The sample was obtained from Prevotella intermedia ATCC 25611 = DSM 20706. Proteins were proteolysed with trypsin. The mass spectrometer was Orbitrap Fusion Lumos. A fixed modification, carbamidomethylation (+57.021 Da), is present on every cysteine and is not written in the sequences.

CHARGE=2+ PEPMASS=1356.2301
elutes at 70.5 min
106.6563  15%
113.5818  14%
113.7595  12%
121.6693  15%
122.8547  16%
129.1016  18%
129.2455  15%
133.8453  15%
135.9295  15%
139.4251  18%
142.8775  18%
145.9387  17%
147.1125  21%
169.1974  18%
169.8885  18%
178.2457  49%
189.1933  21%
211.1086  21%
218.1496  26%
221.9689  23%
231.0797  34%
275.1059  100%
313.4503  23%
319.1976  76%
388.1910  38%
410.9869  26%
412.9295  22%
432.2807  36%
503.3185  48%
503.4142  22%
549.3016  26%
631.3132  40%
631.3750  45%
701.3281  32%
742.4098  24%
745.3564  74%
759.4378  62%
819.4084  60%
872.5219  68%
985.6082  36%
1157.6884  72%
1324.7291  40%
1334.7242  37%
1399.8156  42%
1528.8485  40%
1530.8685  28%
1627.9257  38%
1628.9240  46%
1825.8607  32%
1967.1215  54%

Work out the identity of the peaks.
- 147.1125: y1
- 218.1496: y2
- 319.1976: y3
- 432.2807: y4
- 503.3185: y5
- 631.3750: y6
- 759.4378: y7
- 872.5219: y8
- 985.6082: y9
- 1157.6884: y11
- 1399.8156: y13
- 1528.8485: y14
- 1627.9257: y15
- 1967.1215: y18
- 275.1059: b2
- 388.1910: b3
- 631.3132: b5
- 745.3564: b6
- 129.1016: y1-H2O
- 742.4098: y7-NH3
- 211.1086: b2-CH4SO
- 819.4084: b14-H2O++
- 1628.9240: y15 M+1

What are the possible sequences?
1) [Delta:H(2)C(2)]-TM[Oxidation]LKDNPELVEEITALIQQAITAK (85%)

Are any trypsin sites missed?
Missed cleavages: 1; C-terminal to K4.

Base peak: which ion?
m/z 275.1059 corresponds to b2, i.e. the first 2 residues (TM), charge 1+.

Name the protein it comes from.
Protein RecA (recA, A0A2G9IEI4), residues 314 to 337.